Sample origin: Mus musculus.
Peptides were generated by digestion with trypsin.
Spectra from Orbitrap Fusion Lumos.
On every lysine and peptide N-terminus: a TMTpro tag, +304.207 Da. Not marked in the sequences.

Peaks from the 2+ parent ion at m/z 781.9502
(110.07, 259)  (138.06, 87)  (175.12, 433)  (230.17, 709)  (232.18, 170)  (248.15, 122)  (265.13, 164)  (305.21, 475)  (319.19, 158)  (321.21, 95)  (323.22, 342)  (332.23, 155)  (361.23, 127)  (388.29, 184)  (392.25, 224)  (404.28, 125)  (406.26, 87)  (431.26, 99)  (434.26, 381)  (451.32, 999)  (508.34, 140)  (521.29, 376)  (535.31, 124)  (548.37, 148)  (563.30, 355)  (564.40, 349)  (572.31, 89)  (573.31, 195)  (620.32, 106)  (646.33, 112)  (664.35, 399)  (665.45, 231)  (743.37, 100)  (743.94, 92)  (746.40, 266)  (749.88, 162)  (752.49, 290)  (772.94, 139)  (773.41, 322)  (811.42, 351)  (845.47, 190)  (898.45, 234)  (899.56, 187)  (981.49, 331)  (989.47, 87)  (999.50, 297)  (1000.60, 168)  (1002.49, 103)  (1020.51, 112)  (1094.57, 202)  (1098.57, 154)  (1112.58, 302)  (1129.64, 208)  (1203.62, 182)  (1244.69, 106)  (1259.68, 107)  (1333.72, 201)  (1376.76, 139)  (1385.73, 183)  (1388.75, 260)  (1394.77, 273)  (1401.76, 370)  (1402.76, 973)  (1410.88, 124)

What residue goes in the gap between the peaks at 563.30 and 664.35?
Between the peaks lies a gap of 101.05, matching threonine (T), for which the residue mass is 101.05.

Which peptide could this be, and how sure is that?
EETFSTLK
Confidence in the match: almost certain, 99%

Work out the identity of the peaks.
{"cleaved tag": 305.21, "a_1": 406.26, "b_1": 434.26, "y_1": 451.32, "a_2": 535.31, "b_2": 563.30, "y_2": 564.40, "b_3-18": 646.33, "b_3": 664.35, "y_3": 665.45, "y_4": 752.49, "precursor-18^2+": 772.94, "b_4": 811.42, "b_5": 898.45, "y_5": 899.56, "b_6-18": 981.49, "b_6": 999.50, "y_6": 1000.60, "b_7-18": 1094.57, "b_7": 1112.58, "y_7": 1129.64}

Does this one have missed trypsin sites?
Count: 0.

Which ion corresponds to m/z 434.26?
The peak at m/z 434.26 belongs to b_1, i.e. the first residue (E), charge 1+.

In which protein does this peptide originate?
Ras-related protein Rab-22A (Rab22a, P35285), residues 90 to 97.

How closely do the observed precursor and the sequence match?
Expected m/z 781.9497; deviation +0.6 ppm.